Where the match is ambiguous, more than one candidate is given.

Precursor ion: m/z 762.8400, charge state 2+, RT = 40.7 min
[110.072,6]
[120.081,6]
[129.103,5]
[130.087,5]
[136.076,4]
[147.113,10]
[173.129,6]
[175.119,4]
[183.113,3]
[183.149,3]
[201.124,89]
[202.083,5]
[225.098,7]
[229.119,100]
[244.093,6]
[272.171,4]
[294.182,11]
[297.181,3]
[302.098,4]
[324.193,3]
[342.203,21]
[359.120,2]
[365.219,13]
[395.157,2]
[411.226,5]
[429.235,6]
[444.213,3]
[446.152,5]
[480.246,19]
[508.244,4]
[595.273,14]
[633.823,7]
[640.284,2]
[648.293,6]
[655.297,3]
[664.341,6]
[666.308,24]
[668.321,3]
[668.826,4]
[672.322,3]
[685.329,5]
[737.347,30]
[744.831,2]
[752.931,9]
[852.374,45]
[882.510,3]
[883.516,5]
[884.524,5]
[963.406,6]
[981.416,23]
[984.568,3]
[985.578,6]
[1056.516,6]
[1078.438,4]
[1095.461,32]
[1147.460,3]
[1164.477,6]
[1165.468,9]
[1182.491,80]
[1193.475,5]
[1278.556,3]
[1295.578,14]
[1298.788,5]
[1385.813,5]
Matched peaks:
m/z 120.081: F immonium
m/z 129.103: y1-H2O+
m/z 130.087: y1-NH3+
m/z 147.113: y1+
m/z 201.124: a2+
m/z 202.083: internal-SN
m/z 229.119: b2+
m/z 244.093: internal-NE
m/z 294.182: y2+
m/z 302.098: internal-ADD
m/z 324.193: b3-H2O+
m/z 342.203: b3+
m/z 359.120: internal-NED
m/z 365.219: y3+
m/z 411.226: b4-H2O+
m/z 429.235: b4+
m/z 446.152: internal-SNED
m/z 480.246: y4+
m/z 595.273: y5+
m/z 648.293: y12++
m/z 655.297: b6-NH3+
m/z 666.308: y6+
m/z 672.322: b6+
m/z 737.347: y7+
m/z 852.374: y8+
m/z 963.406: y9-H2O+
m/z 981.416: y9+
m/z 1078.438: y10-NH3+
m/z 1095.461: y10+
m/z 1164.477: y11-H2O+
m/z 1165.468: y11-NH3+
m/z 1182.491: y11+
m/z 1278.556: y12-NH3+
m/z 1295.578: y12+
Likeliest peptide: DLLSNEDAADDAFK picked at isotope +1 [fairly high, 90%]
Modified residues: none | Formula: C64H98N16O27 | Monoisotopic mass: 1522.6787 Da | Explained intensity: 82% | Cleavages seen: 12 of 13 | Precursor neutral mass: 1523.665 Da (M+1 peak) | Residues whose order the peaks leave open: D1-L2

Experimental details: The sample comes from Homo sapiens. The protein sample was treated with trypsin for digestion. How were the ions fragmented? By HCD.